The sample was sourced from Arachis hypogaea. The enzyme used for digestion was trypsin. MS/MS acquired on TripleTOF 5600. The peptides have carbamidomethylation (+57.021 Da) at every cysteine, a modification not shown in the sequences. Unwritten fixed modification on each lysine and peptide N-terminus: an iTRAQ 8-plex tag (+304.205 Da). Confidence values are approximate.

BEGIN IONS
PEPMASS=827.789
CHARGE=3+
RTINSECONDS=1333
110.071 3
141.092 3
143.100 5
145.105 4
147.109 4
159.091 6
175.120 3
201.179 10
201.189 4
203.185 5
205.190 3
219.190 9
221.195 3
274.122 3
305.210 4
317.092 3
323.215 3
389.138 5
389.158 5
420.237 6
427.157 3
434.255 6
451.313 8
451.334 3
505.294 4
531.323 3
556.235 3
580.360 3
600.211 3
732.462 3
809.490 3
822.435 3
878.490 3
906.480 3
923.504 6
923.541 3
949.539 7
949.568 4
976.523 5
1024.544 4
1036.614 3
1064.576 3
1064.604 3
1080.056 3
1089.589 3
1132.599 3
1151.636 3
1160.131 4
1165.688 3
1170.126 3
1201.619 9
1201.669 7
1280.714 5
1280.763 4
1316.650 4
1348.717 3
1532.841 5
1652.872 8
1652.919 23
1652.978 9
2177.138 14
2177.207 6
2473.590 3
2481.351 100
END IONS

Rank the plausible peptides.
EALKDDHDAFTVVIGSR (99%)

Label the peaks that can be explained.
- imm H, 110.071
- y(1), 175.120
- cleaved tag, 305.210
- b(1), 434.255
- b(2), 505.294
- y(5), 531.323
- y(8), 878.490
- y(14)-18(2+), 923.504
- y(9), 949.539
- y(16)(2+), 1024.544
- y(10), 1064.576
- b(5), 1165.688
- y(11), 1201.619
- b(6), 1280.714
- y(12), 1316.650
- b(8), 1532.841
- precursor, 2481.351

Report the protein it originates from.
ABC transporter domain-containing protein (Ahy_B01g054655, A0A445AU38), residues 157 to 173 (other genes whose proteins hold it: 4).

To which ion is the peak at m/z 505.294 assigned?
At m/z 505.294 the ion is b(2), which denotes the first 2 residues (EA), charge 1+.